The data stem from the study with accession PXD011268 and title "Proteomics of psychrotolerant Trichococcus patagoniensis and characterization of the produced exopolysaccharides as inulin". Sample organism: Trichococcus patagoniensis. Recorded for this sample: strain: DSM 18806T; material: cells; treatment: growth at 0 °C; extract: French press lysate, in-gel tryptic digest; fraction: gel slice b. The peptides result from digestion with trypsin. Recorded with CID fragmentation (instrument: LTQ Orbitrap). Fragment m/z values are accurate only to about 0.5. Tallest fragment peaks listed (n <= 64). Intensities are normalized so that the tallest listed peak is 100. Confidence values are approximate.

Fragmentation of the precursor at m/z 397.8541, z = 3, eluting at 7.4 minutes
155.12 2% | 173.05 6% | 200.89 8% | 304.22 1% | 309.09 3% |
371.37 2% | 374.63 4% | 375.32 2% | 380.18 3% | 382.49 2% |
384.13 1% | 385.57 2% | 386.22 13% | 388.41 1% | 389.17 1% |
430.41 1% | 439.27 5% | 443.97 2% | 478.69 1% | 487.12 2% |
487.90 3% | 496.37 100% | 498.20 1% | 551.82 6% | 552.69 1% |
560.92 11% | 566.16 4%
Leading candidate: AENEMNKAER
Chance of being right: 99%
Modifications: none | Molecular formula: C46H78N16O19S | Backbone bonds with an ion: 5 of 9 | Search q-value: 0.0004 | Source protein: DNA gyrase subunit B (gyrB, A0A2T5IIJ3) | Residues: 2-11 | Protein's organism: Trichococcus patagoniensis
Assigned peaks: a2 = 173.05; b2 = 200.89; y5^2 = 309.09; y6^2 = 374.63; y7^2 = 439.27; y8^2 = 496.37; y9-H2O^2 = 551.82; y9^2 = 560.92